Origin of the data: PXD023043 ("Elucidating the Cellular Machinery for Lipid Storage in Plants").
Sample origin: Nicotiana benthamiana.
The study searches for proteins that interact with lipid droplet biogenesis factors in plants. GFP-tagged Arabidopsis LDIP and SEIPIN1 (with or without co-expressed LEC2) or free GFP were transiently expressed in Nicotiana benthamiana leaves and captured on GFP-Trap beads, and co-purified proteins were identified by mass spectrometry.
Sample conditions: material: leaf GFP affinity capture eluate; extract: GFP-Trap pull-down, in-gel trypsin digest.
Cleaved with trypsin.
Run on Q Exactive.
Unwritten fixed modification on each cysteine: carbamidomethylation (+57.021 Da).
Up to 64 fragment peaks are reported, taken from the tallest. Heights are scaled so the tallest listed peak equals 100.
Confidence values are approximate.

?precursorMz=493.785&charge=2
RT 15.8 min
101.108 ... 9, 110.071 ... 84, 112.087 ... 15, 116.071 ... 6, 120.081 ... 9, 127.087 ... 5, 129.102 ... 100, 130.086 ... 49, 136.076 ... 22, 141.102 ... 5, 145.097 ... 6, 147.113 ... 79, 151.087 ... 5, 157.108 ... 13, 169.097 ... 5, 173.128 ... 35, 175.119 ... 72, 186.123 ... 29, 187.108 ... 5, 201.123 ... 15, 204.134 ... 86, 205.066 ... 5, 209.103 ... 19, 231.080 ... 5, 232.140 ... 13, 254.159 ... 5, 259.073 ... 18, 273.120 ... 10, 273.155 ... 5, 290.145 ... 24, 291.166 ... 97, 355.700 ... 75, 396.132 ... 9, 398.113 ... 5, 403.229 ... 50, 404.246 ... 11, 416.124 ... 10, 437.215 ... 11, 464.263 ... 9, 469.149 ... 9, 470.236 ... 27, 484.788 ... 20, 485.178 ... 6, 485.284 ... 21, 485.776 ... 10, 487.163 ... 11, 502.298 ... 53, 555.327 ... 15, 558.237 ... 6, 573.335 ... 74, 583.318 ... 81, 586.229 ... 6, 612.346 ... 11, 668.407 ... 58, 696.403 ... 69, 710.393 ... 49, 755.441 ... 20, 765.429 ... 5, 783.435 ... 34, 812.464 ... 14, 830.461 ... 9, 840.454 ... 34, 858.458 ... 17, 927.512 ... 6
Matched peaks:
y1 +K 147.113
y2 +G 204.134
y3 +S 291.166
y4 +I 404.246
y8 830.461
b2 +RP 254.159
b4 +SE 470.236
b5 +L 583.318
b6 +I 696.403
b7 +S 783.435
b8 +G 840.454
y1-18 129.102
y1-17 130.086
y2-18 186.123
y2-17 187.108
y3-18 273.155
b7-18 765.429
a5 555.327
a6 668.407
a7 755.441
a8 812.464
immonium K 101.108
immonium R-17 112.087
Proposed peptide: RPSELISGK
Estimated confidence: near certain, 99%
Mods: none; Theoretical neutral mass: 985.5556 Da; Share of listed intensity explained: 50%; Bond coverage: 7 of 8; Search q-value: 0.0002; Residues whose order the peaks leave open: S3-E4